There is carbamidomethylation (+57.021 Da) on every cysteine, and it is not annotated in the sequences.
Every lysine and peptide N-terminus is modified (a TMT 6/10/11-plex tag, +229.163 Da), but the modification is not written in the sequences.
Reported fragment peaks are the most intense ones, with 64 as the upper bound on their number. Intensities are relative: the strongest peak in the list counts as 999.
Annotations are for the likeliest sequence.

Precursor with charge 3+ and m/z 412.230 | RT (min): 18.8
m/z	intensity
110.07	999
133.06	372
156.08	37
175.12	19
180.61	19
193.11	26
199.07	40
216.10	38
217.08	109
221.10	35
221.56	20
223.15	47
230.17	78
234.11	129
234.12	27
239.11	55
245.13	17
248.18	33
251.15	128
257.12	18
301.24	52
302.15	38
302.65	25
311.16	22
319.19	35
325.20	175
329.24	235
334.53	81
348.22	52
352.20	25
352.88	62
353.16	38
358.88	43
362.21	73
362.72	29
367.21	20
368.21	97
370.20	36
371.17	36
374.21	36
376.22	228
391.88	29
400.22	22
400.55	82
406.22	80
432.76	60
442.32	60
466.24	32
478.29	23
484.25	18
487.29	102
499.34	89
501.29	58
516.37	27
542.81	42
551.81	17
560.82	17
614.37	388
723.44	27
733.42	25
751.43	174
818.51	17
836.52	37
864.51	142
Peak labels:
  133.06 y1
  234.11 y2
  371.17 y3
  484.25 y4
  311.16 y5^2+
  329.24 b1
  442.32 b2
  499.34 b3
  614.37 b4
  751.43 b5
  376.22 b5^2+
  864.51 b6
  432.76 b6^2+
  501.29 b7^2+
  551.81 b8^2+
  216.10 y2-H2O
  217.08 y2-NH3
  353.16 y3-H2O
  466.24 y4-H2O
  302.15 y5-H2O^2+
  302.65 y5-NH3^2+
  733.42 b5-H2O
  367.21 b5-H2O^2+
  542.81 b8-H2O^2+
  301.24 a1
  723.44 a5
  836.52 a6
  406.22 parent-H2O^3+
  221.10 internal HT-H2O
  223.15 internal HL-CO
  239.11 internal HT
  251.15 internal HL
  352.20 internal LHT
  110.07 immonium H
  230.17 cleaved tag
Ranking:
- VLGDHLHTN 0.99
Modifications: only the fixed ones; Formula: C51[13C]4H88N15[15N]O16; Monoisotopic mass: 1233.6669 Da; Cleavages seen: 8 of 8; From protein: Glutamine synthetase (DQK91_03950, A0A6P1ZJN8); Position in protein: 412-420; Protein's organism: Oceanidesulfovibrio marinus; Observed mass: 1233.668 Da; Order not shown by the fragments: none

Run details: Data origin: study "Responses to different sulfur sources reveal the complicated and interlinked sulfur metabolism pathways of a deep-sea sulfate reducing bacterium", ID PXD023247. Sample origin: Oceanidesulfovibrio marinus. The peptides come from proteins digested with trypsin. Mass spectrometer: Q Exactive Plus. Fragmentation method: HCD.